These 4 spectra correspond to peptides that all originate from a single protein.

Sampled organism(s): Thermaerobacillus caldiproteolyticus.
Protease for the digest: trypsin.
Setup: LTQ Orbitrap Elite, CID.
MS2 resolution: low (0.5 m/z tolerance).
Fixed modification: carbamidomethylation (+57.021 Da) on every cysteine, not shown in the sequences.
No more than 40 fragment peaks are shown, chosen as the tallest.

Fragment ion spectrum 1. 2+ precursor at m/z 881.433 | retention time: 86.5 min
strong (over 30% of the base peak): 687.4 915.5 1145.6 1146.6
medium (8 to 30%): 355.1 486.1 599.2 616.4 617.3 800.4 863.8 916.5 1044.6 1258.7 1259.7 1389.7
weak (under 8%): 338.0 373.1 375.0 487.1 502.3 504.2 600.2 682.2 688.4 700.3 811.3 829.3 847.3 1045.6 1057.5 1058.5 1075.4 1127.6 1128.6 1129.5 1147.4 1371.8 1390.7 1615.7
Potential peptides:
#1 ENEMITEDIANEIIK (near certain)
Annotation:
- 355.1: b3-H2O
- 373.1: b3
- 486.1: b4-H2O
- 502.3: y4
- 504.2: b4
- 599.2: b5-H2O
- 616.4: y5
- 617.3: b5
- 687.4: y6
- 688.4: y6 isotope
- 700.3: b6-H2O
- 800.4: y7
- 829.3: b7-H2O
- 847.3: b7
- 915.5: y8
- 916.5: y8 isotope
- 1044.6: y9
- 1045.6: y9 isotope
- 1057.5: b9-H2O
- 1075.4: b9
- 1127.6: y10-H2O
- 1145.6: y10
- 1258.7: y11
- 1259.7: y11 isotope
- 1371.8: y12-H2O
- 1389.7: y12
- 1390.7: y12 isotope
- 1615.7: b14

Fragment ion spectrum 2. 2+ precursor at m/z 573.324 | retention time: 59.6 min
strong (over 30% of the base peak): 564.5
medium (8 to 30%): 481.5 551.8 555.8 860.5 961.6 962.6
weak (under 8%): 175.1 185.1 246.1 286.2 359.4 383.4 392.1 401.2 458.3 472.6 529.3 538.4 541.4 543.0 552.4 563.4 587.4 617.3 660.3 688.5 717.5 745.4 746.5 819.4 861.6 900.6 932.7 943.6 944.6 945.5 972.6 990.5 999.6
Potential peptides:
#1 ALTDGTEVIVK (near certain)
Annotation:
- 185.1: b2
- 246.1: y2
- 286.2: b3
- 359.4: y3
- 383.4: b4-H2O
- 401.2: b4
- 481.5: y9++
- 541.4: b6-H2O
- 564.5: prec-H2O++
- 587.4: y5
- 660.3: a7
- 745.4: y7
- 746.5: y7 isotope
- 860.5: y8
- 861.6: y8 isotope
- 900.6: b9
- 943.6: y9-H2O
- 944.6: y9-NH3
- 945.5: y9-NH3 isotope
- 961.6: y9
- 962.6: y9 isotope
- 999.6: b10

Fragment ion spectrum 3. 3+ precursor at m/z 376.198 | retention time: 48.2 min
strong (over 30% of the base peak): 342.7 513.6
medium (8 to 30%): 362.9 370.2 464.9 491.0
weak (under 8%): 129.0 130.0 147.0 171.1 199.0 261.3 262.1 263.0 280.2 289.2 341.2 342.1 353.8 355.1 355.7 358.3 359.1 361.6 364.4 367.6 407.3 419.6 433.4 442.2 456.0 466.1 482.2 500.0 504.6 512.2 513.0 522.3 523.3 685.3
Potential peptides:
#1 TPDKYFLDK (near certain)
Annotation:
- 147.0: y1
- 171.1: a2
- 199.0: b2
- 262.1: y2
- 342.7: y8+++
- 367.6: b6-H2O++
- 370.2: prec-H2O+++
- 407.3: y6++
- 433.4: b7++
- 442.2: b4
- 464.9: y7++
- 491.0: b8++
- 513.6: y8++
- 522.3: y4
- 523.3: y4 isotope
- 685.3: y5

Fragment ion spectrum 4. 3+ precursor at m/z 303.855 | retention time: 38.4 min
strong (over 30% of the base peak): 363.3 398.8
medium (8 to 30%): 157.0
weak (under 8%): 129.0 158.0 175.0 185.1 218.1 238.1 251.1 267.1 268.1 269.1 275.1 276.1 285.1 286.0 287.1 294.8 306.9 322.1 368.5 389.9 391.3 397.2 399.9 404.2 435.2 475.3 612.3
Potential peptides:
#1 IAIHAGSLK (near certain)
Annotation:
- 157.0: a2
- 185.1: b2
- 218.1: b4++
- 363.3: y7++
- 398.8: y8++
- 404.2: y4
- 475.3: y5

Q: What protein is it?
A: DNA-directed RNA polymerase subunit beta' (rpoC, A0A7V9Z9X7).

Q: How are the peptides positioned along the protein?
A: IAIHAGSLK (537-545), TPDKYFLDK (590-598), ALTDGTEVIVK (828-838), ENEMITEDIANEIIK (864-878).

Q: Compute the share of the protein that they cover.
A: Together they cover 44 out of 1200 residues (4%).